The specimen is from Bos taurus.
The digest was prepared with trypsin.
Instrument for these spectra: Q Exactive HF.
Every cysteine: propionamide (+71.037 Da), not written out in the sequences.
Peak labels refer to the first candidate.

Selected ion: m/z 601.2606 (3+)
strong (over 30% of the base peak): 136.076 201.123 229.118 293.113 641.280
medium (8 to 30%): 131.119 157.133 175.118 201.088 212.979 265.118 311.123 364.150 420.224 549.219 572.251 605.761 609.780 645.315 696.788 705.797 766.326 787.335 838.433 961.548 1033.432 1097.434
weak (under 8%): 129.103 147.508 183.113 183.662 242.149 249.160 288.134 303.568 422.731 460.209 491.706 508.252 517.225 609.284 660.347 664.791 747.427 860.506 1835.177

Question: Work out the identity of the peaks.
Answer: [(175.118, "y_1"), (572.251, "y_4"), (766.326, "y_6"), (491.706, "y_8++"), (1097.434, "y_9"), (549.219, "y_9++"), (605.761, "y_10++"), (641.280, "y_11++"), (705.797, "y_12++"), (787.335, "y_13++"), (229.118, "b_2"), (508.252, "y_4-CH4SO"), (1033.432, "y_9-CH4SO"), (609.284, "y_11-CH4SO++"), (696.788, "y_12-H2O++"), (201.123, "a_2"), (201.088, "int EA"), (265.118, "int YE-CO"), (293.113, "int YE"), (364.150, "int YEA"), (136.076, "Y immonium"), (609.780, "y_11-CH4SO++ M+1")]

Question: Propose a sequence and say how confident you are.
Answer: DLYEAIDSEGHSYM[Oxidation]R [99%]

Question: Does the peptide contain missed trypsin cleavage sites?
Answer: There are none.

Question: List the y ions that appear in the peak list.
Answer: y1, y4, y6, y8, y9, y10, y11, y12 and y13.

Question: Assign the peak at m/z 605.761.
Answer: mz=605.761; ion=y_10++; description=the last 10 residues (IDSEGHSYMR), charge 2+

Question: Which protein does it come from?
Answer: Small integral membrane protein 8 (SMIM8, A2VDV9), residues 76 to 90.